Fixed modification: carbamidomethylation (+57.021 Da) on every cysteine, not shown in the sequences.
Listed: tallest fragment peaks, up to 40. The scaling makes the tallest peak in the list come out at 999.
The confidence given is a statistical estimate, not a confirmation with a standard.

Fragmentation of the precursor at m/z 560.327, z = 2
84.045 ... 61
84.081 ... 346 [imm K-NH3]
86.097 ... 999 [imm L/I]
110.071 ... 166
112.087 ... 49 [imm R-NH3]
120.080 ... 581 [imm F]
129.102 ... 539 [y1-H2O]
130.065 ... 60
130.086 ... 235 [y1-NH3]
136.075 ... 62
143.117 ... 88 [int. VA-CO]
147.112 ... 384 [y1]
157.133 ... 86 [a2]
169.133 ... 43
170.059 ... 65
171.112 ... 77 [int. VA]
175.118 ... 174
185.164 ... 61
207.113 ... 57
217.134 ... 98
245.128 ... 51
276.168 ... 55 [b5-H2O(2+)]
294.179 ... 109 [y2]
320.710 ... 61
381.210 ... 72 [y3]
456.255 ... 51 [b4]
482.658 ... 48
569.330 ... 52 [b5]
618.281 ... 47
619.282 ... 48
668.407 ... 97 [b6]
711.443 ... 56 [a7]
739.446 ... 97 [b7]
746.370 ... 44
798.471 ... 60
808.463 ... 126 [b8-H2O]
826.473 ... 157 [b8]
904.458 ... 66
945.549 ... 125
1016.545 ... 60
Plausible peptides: {"ALRDLVASFK": 0.99}
Modified residues: none; Calculated mass: 1118.6448 Da; Bonds covered: 6 of 9; Protein match: Pyruvate, phosphate dikinase (ppdK, A0A0K2GF53); Position in protein: 180-189; Organism: Nitrospira moscoviensis

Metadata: Source species: Nitrospira moscoviensis. Recorded for this sample: run type: fraction series; strain: M-1; genome: NZ_CP011801.1; material: cells; medium: NOB mineral salts medium with nitrite; setting: membrane bioreactor, steady state; extract: soluble protein fraction, high pH reversed-phase fractionated; fraction: high pH fraction 6. Protease: trypsin. The measurements were made on Q Exactive.